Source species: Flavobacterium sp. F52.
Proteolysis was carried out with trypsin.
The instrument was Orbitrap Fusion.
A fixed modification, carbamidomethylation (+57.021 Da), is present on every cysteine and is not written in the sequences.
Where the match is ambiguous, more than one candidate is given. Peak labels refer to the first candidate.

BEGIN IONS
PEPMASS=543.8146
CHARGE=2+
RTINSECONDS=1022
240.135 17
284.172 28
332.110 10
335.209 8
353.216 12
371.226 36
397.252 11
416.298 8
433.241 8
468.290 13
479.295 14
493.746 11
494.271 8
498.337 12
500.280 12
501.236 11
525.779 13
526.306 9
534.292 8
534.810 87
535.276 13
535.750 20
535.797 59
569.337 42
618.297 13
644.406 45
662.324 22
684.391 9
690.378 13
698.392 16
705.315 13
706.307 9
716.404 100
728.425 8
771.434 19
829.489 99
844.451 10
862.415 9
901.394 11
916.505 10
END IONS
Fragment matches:
284.172	y2 +HK
397.252	y3 +I
468.290	y4 +A
569.337	y5 +T
716.404	y6 +F
829.489	y7 +L
479.295	y8++ +K
371.226	b3 +EKL
690.378	b6 +FTA
698.392	y6-H2O
240.135	b2-H2O
353.216	b3-H2O
500.280	b4-H2O
534.810	prec-H2O++
433.241	int LFTA
Candidate sequences:
1) EKLFTAIHK (very strong, 99%)
Formula: C51H83N13O13 | Calculated mass: 1085.6233 Da | Backbone bonds with an ion: 7 of 8 | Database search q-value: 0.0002 | Precursor neutral mass: 1085.615 Da | Stretches of unproven order: H8-K9